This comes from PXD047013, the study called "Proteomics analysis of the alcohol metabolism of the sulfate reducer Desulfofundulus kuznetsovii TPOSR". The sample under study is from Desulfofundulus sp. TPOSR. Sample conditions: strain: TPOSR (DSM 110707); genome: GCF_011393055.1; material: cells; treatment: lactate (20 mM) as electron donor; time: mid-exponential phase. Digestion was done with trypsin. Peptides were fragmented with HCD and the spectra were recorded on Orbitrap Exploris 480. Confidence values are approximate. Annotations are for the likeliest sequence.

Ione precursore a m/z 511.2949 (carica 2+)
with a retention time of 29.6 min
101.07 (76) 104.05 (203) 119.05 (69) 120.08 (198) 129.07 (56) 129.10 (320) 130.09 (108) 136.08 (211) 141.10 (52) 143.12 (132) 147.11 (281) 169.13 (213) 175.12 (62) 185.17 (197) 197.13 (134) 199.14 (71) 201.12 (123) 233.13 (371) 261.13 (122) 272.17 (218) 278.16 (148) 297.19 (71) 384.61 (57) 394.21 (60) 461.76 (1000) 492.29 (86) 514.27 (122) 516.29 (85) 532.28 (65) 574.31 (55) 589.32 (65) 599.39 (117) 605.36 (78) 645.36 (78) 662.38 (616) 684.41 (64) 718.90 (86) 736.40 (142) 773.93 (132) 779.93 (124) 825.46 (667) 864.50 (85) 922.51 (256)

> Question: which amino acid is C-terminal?
It is lysine (K).

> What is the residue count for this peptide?
9 residues.

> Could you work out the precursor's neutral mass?
The calculation (m/z − 1.00728) × 2 returns 1020.575 Da.

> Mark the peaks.
104.05 Imm-M
129.10 y(1)-H2O
130.09 y(1)-NH3
136.08 Imm-Y
147.11 y(1)
169.13 a(2)
197.13 b(2)
261.13 y(2)-NH3
278.16 y(2)
461.76 y(8)++
492.29 y(4)
645.36 PYGLTI internal
825.46 y(7)
922.51 y(8)

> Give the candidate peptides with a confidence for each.
* VPYGLTIMK: high, 99%

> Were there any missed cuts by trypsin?
Count: 0.

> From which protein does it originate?
2Fe-2S iron-sulfur cluster binding domain-containing protein (SAMN02745219_03088, A0A1M6L940, Desulfofundulus thermosubterraneus), residues 19 to 27.